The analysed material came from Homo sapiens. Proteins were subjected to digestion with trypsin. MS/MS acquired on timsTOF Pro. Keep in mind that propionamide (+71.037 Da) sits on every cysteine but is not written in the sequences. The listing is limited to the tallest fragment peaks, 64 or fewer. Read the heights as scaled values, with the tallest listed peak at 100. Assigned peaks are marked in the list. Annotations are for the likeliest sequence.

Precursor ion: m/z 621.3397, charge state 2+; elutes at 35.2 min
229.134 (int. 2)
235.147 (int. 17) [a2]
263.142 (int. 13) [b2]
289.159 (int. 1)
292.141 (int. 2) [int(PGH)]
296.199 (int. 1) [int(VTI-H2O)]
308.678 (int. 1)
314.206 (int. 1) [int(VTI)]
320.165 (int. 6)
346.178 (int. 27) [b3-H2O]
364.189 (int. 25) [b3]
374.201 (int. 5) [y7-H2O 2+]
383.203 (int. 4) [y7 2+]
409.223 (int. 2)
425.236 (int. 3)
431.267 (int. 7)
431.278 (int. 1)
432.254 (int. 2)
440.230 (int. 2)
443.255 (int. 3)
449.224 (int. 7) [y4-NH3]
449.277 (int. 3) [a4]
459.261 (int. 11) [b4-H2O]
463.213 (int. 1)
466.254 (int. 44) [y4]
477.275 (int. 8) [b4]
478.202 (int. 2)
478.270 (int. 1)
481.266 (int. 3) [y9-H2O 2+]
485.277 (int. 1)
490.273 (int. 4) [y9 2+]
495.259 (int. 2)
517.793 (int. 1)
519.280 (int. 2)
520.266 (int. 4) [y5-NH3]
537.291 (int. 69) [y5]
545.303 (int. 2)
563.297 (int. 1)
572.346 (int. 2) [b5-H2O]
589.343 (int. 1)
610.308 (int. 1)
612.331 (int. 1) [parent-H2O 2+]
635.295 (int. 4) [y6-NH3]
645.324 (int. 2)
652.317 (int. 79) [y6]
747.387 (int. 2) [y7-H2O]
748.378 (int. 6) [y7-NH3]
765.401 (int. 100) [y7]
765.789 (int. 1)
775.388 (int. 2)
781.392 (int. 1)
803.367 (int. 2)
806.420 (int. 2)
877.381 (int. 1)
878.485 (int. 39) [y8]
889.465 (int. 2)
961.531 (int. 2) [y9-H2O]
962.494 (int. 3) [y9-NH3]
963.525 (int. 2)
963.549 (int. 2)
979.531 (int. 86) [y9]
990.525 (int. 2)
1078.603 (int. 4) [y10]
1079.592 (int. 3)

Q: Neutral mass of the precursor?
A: 1240.665 Da, calculated as (m/z − 1.00728) × 2.

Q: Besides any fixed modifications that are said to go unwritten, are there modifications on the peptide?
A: No modification to report.

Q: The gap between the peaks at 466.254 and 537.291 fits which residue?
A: Taking the difference yields 71.037, in agreement with alanine (A), residue mass 71.037.

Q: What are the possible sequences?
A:
#1 YVTIIDAPGHR: 0.99

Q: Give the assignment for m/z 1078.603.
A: Assignment for m/z 1078.603: y10, i.e. the last 10 residues (VTIIDAPGHR), charge 1+.

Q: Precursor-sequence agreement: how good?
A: The m/z should be 621.3355 in theory, so the error is +6.8 ppm.

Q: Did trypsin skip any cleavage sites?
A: None were missed.